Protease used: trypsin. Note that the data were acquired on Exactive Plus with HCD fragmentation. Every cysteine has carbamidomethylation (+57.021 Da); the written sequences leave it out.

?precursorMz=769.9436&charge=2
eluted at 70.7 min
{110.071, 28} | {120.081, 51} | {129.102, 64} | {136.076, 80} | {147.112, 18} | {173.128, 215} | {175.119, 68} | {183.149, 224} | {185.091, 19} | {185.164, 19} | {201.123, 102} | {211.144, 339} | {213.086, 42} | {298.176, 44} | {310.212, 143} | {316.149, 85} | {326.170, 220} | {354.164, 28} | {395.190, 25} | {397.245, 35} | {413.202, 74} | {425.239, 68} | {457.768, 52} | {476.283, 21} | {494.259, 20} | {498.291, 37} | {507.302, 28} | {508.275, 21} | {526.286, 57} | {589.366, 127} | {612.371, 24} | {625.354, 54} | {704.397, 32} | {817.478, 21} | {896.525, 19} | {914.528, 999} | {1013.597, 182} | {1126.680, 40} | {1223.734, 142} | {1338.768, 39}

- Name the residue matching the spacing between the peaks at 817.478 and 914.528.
  Peak-to-peak difference 97.050; matches proline (P), residue mass 97.053.

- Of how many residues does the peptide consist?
  The peptide has 14 residues.

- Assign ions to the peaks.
  173.128 a2
175.119 y1
183.149 internal PI-CO
185.091 internal DP-CO
201.123 b2
211.144 internal PI
213.086 internal DP
310.212 internal PIV
316.149 b3
326.170 internal IDP
395.190 b4-H2O
413.202 b4
425.239 internal DPIV
457.768 y8 2+
476.283 y4
498.291 a5
507.302 y9 2+
508.275 b5-H2O
526.286 b5
589.366 y5
612.371 y11 2+
625.354 b6
704.397 y6
817.478 y7
896.525 y8-H2O
914.528 y8
1013.597 y9
1126.680 y10
1223.734 y11
1338.768 y12

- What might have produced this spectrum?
  SIDPIVPLDISITR
ID confidence: 99%
Close rivals: none

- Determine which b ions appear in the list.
  b2, b3, b4, b5 and b6.

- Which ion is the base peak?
  m/z 914.528 is identified as y8, representing the last 8 residues (PLDISITR), charge 1+.

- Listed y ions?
  y1, y4, y5, y6, y7, y8, y9, y10, y11 and y12.

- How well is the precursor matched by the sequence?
  Since the calculated m/z is 769.9431, the error works out to +0.7 ppm.